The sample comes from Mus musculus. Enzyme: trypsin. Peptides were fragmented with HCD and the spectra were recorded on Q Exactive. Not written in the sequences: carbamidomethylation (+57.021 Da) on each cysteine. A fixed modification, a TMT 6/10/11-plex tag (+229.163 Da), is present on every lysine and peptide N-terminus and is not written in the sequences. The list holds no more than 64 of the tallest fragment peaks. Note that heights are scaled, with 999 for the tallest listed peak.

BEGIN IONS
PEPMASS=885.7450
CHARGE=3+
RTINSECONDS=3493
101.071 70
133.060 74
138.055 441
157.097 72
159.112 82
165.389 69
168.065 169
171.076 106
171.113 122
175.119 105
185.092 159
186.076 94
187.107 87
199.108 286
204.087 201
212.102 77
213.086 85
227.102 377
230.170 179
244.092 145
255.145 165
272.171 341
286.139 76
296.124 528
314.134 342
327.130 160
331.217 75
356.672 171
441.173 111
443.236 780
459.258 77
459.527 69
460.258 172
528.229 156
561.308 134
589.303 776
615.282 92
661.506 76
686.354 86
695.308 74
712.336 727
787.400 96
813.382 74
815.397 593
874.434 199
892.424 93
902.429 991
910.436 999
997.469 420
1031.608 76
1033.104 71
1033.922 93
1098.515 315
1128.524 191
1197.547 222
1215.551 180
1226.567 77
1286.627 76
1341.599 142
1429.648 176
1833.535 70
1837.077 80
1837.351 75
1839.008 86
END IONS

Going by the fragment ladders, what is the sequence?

The precursor is at m/z 885.7450, its charge is 3+, and its neutral mass is 2654.213 Da.

Starting from water plus a proton (19.018), the y series reads from the C-terminus:
y1 175.119: +156.101 = R
y2 272.171: +97.052 = P
y4 443.236: +171.065 = a gap consistent with G + N
y6 615.282: +172.046 = a gap consistent with D + G
y7 712.336: +97.054 = P
y8 813.382: +101.046 = T
y9 910.436: +97.054 = P
y10 997.469: +87.033 = S
y11 1098.515: +101.046 = T
y12 1226.567: +128.052 = Q
y13 1341.599: +115.032 = D
Delta (MH+ - last y): 1313.62 = an unresolved gap

Take a proton (1.007) as the start and read the b series from the N-terminus:
b1 331.217: +330.210 = T with the terminal +229.16
b2 460.258: +129.041 = E
b3 589.303: +129.045 = E
b4 686.354: +97.051 = P
b5 815.397: +129.043 = E
b6 902.429: +87.032 = S
b8 1128.524: +226.095 = a gap consistent with E + P
b9 1215.551: +87.027 = S
b11 1429.648: +214.097 = a gap consistent with D + V

Across the two ladders, b 1215.551 to the complement of y 1341.599: 99.08 = V

Result: TEEPES<gap 226.095>SVDQTSPTP<gap 172.046><gap 171.065>PR, incomplete where a mass is shown.

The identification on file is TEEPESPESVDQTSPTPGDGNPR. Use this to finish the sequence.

PE accounts for the 226.095 gap (calc. 226.095).
GD accounts for the 172.046 gap (calc. 172.048).
GN accounts for the 171.065 gap (calc. 171.064).
The whole peptide comes to 2654.215 Da, against 2654.213 measured.

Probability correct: 99%
Identified fragments: y9 = 910.436, b6 = 902.429, y4 = 443.236, b3 = 589.303, y7 = 712.336, b5 = 815.397, internal-PES-H2O = 296.124, y10 = 997.469, internal-EP = 227.102, internal-PES = 314.134, y2 = 272.171, y11 = 1098.515, internal-PT = 199.108, b9-H2O = 1197.547, a6 = 874.434, b8 = 1128.524, b9 = 1215.551, cleaved tag = 230.170, b11 = 1429.648, b2 = 460.258, y7^2 = 356.672, y2-NH3 = 255.145, internal-PGDG = 327.130, internal-SP = 185.092, internal-PESVD = 528.229, internal-DQ = 244.092, y13 = 1341.599, a3 = 561.308, internal-PT-CO = 171.113, internal-PGDGN = 441.173, y1 = 175.119, a5 = 787.400, y9-H2O = 892.424, y6 = 615.282, internal-SV = 187.107, b4 = 686.354, internal-SV-CO = 159.112, internal-NP = 212.102, y12 = 1226.567, internal-TSP = 286.139, b1 = 331.217, y8 = 813.382, y7-NH3 = 695.308, internal-SP-CO = 157.097, Q immonium = 101.071